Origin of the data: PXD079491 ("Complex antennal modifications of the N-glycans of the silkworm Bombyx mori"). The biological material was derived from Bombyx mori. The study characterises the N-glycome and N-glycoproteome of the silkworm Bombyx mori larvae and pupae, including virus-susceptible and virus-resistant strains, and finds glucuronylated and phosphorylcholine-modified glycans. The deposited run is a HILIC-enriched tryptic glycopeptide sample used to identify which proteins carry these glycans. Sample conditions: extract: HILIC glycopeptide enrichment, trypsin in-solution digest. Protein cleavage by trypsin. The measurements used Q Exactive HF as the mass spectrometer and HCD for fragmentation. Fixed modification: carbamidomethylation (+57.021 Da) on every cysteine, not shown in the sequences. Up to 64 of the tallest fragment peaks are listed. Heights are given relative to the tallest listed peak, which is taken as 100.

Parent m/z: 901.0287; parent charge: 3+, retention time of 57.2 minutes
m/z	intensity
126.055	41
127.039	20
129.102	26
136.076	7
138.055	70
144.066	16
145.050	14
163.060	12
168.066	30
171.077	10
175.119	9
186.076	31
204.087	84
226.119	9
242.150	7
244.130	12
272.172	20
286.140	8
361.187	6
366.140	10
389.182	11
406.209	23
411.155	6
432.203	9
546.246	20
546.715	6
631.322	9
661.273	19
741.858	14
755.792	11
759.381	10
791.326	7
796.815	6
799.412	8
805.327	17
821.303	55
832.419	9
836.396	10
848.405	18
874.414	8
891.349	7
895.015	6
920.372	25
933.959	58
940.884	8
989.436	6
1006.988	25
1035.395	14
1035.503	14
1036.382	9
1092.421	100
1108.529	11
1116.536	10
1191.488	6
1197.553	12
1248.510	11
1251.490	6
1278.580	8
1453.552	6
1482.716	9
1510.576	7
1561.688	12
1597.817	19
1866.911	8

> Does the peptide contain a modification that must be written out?
Yes, it carries oxidation on M9.

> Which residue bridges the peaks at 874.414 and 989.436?
Here the gap is 115.022, a match for aspartate (D) with its residue mass of 115.027.

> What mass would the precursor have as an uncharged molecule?
The value is 2700.064 Da, the product of (m/z − 1.00728) and 3.

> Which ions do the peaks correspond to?
y(1) +R 175.119; y(2) +P 272.172; y(3) +C 432.203; y(4) +N 546.246; y(5) +D 661.273; y(6) +C 821.303; y(6)++ 411.155; y(7) +V 920.372; y(8) +D 1035.395; y(9) +G 1092.421; y(9)++ 546.715; y(10) +V 1191.488; y(11) +G 1248.510; b(3) +KYN 406.209; b(5) +PQ 631.322; b(6) +Q 759.381; b(7) +D 874.414; b(8) +D 989.436; b(10) +M[Oxidation]D 1251.490; b(12) +SD 1453.552; b(13) +G 1510.576; b(13)++ 755.792; b(14)++ +V 805.327; b(16)++ +GD 891.349; b(17)++ +V 940.884; b(3)-NH3 389.182; b(14)-NH3++ 796.815; precursor-H2O+++ 895.015; int(PQ) 226.119; imm Y 136.076

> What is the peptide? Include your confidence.
KYNPQQDDM[Oxidation]DSDGVGDVCDNCPR, 0.99

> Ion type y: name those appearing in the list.
y1, y2, y3, y4, y5, y6, y7, y8, y9, y10 and y11.

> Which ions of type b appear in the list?
b3, b5, b6, b7, b8, b10, b12, b13, b14, b16 and b17.